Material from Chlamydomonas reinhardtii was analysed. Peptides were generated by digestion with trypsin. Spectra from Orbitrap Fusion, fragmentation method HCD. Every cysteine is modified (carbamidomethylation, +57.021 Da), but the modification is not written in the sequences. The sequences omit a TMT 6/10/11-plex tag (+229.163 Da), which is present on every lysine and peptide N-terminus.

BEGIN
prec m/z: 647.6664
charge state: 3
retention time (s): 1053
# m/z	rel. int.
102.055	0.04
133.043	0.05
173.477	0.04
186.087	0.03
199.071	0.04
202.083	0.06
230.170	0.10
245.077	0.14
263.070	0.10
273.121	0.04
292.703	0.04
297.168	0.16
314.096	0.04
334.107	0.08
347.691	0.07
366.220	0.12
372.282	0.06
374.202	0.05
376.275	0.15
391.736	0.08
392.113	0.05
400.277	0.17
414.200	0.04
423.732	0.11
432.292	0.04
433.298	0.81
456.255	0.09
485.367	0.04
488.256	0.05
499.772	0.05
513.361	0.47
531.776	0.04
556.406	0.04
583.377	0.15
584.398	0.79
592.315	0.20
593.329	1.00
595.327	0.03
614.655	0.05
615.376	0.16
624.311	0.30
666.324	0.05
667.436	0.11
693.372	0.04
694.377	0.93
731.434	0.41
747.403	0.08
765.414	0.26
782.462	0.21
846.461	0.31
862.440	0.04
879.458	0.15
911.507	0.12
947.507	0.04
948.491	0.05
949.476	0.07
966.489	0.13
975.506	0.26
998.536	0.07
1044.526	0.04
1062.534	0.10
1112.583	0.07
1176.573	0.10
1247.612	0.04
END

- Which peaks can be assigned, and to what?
  y1 +K at 376.28 | y2 +G at 433.30 | y3 +C at 593.33 | y3 2+ at 297.17 | y4 +T at 694.38 | y4 2+ at 347.69 | y5 +A at 765.41 | y6 +N at 879.46 | y7 +S at 966.49 | b2 +GI at 400.28 | b3 +L at 513.36 | b4 +A at 584.40 | b5 +M(+15.99) at 731.43 | b6 +D at 846.46 | b7 +E at 975.51 | b8 +S at 1062.53 | b9 +N at 1176.57 | b10 +A at 1247.61 | y5-H2O at 747.40 | y5-H2O 2+ at 374.20 | b5-CH4SO at 667.44 | b6-CH4SO at 782.46 | b7-CH4SO at 911.51 | b8-CH4SO at 998.54 | b8-H2O at 1044.53 | b9-CH4SO at 1112.58 | a2 at 372.28 | a3 at 485.37 | a4 at 556.41 | a7 at 947.51 | internal-NA at 186.09 | internal-SN at 202.08 | internal-DE at 245.08 | internal-M(+15.99)D at 263.07 | internal-SNA at 273.12 | internal-AM(+15.99)D at 334.11 | internal-M(+15.99)DE at 392.11 | E immonium at 102.06 | C(cam) immonium at 133.04 | cleaved tag at 230.17

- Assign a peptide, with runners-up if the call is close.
    GILAM(+15.99)DESNATCGK (prob. 0.99)

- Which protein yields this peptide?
  Fructose-bisphosphate aldolase 1, chloroplastic (ALDCHL, Q42690), residues 47 to 60.

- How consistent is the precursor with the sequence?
  Error +1.3 ppm vs. calculated m/z 647.6656.

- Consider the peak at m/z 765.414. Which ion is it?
  m/z 765.414 is due to y5, that is, the last 5 residues (ATCGK), charge 1+.